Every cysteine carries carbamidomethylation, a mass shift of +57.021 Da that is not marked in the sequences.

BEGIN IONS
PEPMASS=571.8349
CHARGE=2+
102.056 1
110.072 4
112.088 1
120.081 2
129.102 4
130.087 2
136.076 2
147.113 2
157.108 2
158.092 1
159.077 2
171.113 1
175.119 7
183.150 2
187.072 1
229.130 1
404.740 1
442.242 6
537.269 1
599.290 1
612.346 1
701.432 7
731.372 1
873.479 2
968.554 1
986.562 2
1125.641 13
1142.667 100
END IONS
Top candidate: RIGDVALTAAR (very strong, 99%)
Modified residues: none | Monoisotopic mass: 1141.6568 Da | Error: -1.3 ppm | Explained intensity: 76% | Backbone bonds with an ion: 5 of 10 | Observed mass: 1141.655 Da
Matched peaks: 175.119: y1; 701.432: y7; 873.479: y9; 986.562: y10; 442.242: b4; 612.346: b6; 968.554: b10; 157.108: y1-18; 158.092: y1-17; 229.130: y2-17; 404.740: b8-18(2+); 1142.667: precursor; 112.088: imm R-17

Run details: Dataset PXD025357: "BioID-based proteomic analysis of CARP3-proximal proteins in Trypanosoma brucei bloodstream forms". The sample comes from Trypanosoma brucei. Conditions of this sample: material: cells; time: bloodstream form. The proteins had been digested by trypsin. Instrument: Q Exactive. Fragment peaks have been charge-reduced to 1+ wherever their charge could be determined.